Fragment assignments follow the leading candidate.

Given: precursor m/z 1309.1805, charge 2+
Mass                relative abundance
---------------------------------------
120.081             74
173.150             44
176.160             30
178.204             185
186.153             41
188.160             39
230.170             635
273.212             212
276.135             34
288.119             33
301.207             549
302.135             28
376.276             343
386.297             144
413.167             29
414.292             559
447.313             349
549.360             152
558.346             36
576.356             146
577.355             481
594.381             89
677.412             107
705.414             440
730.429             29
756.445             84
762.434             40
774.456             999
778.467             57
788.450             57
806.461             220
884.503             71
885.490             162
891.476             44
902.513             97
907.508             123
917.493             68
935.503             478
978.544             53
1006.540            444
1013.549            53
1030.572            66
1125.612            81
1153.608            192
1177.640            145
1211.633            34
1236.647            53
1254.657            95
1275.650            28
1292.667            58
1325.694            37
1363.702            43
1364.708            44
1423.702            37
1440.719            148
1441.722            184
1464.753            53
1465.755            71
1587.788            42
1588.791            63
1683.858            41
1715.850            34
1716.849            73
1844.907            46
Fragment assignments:
| m/z | ion |
|---|---|
| 376.276 | y1 +K(tmt) |
| 447.313 | y2 +A |
| 576.356 | y3 +E |
| 774.456 | y5 +PT |
| 902.513 | y6 +Q |
| 1030.572 | y7 +Q |
| 1177.640 | y8 +F |
| 1292.667 | y9 +D |
| 1363.702 | y10 +A |
| 1464.753 | y11 +T |
| 301.207 | b1 +(tmt)-A |
| 414.292 | b2 +L |
| 577.355 | b3 +Y |
| 705.414 | b4 +Q |
| 806.461 | b5 +T |
| 935.503 | b6 +E |
| 1006.540 | b7 +A |
| 1153.608 | b8 +F |
| 1254.657 | b9 +T |
| 1325.694 | b10 +A |
| 1440.719 | b11 +D |
| 1587.788 | b12 +F |
| 1715.850 | b13 +Q |
| 558.346 | y3-H2O |
| 756.445 | y5-H2O |
| 884.503 | y6-H2O |
| 885.490 | y6-NH3 |
| 1013.549 | y7-NH3 |
| 1275.650 | y9-NH3 |
| 788.450 | b5-H2O |
| 917.493 | b6-H2O |
| 1236.647 | b9-H2O |
| 1423.702 | b11-NH3 |
| 273.212 | a1 |
| 386.297 | a2 |
| 549.360 | a3 |
| 778.467 | a5 |
| 907.508 | a6 |
| 978.544 | a7 |
| 1125.612 | a8 |
| 276.135 | int(FQ) |
| 288.119 | int(TAD) |
| 302.135 | int(TEA) |
| 120.081 | imm F |
| 230.170 | intact tag |
| 1364.708 | y10 13C |
| 1441.722 | b11 13C |
| 1465.755 | y11 13C |
| 1588.791 | b12 13C |
Peptide: (tmt)-ALYQTEAFTADFQQPTEAK(tmt)
Match probability: 0.99
Lower-ranked matches: none
PTMs: a TMT 6/10/11-plex tag on the N-terminus and a TMT 6/10/11-plex tag on K19
Calculated monoisotopic mass: 2616.3477 Da
Bonds covered: 17 of 18
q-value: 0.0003
Source protein: Serine protease inhibitor A3K (Serpina3k, P07759)
Residues: 158-176
Protein's organism: Mus musculus

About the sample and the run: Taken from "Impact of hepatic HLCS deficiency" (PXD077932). The origin of the sample is Mus musculus. Sample details: run type: fraction series; material: liver; genotype: Hlcs floxed; time: 24 h fasted; tmt mix: eGFP-injected control and iCre-injected Hlcs liver knockout; fraction: 3. Cleavage enzyme: trypsin. Fragmentation: HCD; instrument: Orbitrap Fusion Lumos.